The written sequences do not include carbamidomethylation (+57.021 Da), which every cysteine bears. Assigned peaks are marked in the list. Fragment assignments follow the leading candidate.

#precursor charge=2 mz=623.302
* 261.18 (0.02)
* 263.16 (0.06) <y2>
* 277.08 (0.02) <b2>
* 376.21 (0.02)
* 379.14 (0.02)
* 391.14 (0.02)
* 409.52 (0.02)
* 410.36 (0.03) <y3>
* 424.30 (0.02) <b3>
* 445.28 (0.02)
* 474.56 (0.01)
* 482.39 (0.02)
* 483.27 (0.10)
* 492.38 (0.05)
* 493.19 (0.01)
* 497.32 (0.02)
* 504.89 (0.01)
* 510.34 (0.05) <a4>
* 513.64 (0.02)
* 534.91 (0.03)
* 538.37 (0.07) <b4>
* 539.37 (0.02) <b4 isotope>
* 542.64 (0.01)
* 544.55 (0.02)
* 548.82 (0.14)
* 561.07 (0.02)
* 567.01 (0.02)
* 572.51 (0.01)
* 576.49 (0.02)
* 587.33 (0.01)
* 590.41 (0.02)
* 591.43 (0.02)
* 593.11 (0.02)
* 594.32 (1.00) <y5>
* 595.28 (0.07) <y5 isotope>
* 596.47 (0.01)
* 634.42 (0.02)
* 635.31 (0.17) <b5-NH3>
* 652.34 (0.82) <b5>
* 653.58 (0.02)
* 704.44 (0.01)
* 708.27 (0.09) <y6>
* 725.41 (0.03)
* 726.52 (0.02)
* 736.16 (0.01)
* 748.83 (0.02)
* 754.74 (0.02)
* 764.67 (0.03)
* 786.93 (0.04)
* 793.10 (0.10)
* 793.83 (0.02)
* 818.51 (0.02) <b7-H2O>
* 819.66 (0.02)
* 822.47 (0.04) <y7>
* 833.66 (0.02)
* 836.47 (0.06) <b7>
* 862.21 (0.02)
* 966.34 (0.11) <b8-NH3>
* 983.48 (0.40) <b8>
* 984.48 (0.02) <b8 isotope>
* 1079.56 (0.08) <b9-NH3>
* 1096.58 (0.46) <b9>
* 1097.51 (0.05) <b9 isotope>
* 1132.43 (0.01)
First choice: IYFNNPSFLM (0.99)
Mods: none; Cleavages seen: 7 of 9; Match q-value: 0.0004; Taxon: Mesomycoplasma hyopneumoniae; Specificity: one end was not made by the enzyme; Order not fixed by the main ion series: I1-Y2, P6-S7

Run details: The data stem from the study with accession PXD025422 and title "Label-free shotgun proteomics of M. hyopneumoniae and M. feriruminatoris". Species in the dataset: Mesomycoplasma hyopneumoniae 232 and Mycoplasma feriruminatoris. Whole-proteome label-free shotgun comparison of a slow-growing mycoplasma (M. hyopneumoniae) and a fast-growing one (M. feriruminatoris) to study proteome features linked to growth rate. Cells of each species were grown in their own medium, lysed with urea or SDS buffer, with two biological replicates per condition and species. Sample conditions: strain: 232; material: cells; medium: Hayflick medium without glucose with 0.5% sodium pyruvate; time: 48 h growth. The proteins were cleaved with trypsin. Fragmentation: CID; instrument: LTQ Orbitrap Velos. Fragment tolerance: 0.5 m/z.